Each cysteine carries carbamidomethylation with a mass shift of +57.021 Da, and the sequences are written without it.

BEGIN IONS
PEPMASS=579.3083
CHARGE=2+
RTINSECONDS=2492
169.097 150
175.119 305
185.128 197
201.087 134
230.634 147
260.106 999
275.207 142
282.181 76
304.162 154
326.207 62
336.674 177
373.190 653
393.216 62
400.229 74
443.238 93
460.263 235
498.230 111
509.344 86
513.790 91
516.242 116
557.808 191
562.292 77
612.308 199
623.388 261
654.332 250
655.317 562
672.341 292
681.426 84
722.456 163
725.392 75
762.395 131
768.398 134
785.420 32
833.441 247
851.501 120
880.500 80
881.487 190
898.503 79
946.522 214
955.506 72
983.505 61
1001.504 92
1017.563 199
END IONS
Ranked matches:
  MQLIPDRER (prob. 99%)
Elemental formula: C48H84N16O15S | Monoisotopic mass: 1156.6023 Da | Intensity explained: 59% | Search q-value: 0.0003 | Protein: Coagulation factor XIII B chain isoform X1 (LOC106560552, A0ABM3CBD8) | Location: 51-59 | Species: Salmo salar
Matched peaks: 175.119 (y1) | 260.106 (b2) | 304.162 (y2) | 336.674 (y5²⁺) | 373.190 (b3) | 393.216 (y6²⁺) | 443.238 (y3-NH3) | 460.263 (y3) | 498.230 (internal PDRE) | 513.790 (y8²⁺) | 654.332 (y5-H2O) | 655.317 (y5-NH3) | 672.341 (y5) | 768.398 (y6-NH3) | 785.420 (y6) | 880.500 (y7-H2O) | 881.487 (y7-NH3) | 898.503 (y7) | 955.506 (a8) | 983.505 (b8)

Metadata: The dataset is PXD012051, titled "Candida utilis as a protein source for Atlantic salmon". The biological source of the sample is Salmo salar. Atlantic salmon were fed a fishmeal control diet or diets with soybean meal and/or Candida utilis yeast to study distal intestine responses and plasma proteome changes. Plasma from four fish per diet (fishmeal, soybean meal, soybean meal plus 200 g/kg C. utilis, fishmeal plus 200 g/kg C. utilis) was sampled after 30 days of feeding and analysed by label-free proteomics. Sample details: material: blood plasma. The digestion used trypsin. Measurements were performed with Q Exactive as the instrument.